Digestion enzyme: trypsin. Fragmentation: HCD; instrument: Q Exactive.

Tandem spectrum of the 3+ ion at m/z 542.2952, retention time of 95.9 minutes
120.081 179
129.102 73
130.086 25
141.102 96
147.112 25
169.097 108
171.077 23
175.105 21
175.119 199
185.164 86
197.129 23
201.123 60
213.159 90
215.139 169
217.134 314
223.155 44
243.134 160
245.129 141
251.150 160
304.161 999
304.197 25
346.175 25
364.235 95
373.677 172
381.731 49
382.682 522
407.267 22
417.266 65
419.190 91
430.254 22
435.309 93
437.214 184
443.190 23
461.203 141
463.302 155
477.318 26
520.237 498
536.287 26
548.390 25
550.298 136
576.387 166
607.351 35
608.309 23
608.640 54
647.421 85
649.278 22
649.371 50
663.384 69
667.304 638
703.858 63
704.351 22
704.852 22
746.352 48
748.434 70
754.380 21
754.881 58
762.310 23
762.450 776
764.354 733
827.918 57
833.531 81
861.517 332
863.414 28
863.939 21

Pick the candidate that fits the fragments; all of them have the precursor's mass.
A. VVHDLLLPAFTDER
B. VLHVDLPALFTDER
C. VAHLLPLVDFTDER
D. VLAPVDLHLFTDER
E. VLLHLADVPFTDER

Option E: VLLHLADVPFTDER.

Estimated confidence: confident
Peak labels: 120.081 Imm-F | 175.119 y1 | 185.164 a2 | 197.129 int. VP | 213.159 b2 | 217.134 int. PF-CO | 223.155 int. LH-CO | 245.129 int. PF | 251.150 int. LH | 304.161 y2 | 346.175 int. PFT | 364.235 int. LLH | 373.677 y6-H2O++ | 381.731 b7++ | 382.682 y6++ | 419.190 y3 | 435.309 a4 | 437.214 int. HLAD | 461.203 int. PFTD | 463.302 b4 | 477.318 int. LLHL | 520.237 y4 | 536.287 prec-H2O+++ | 548.390 a5 | 576.387 b5 | 647.421 b6 | 667.304 y5 | 746.352 y6-H2O | 754.881 y13-NH3++ | 762.450 b7 | 764.354 y6 | 861.517 b8 | 863.414 y7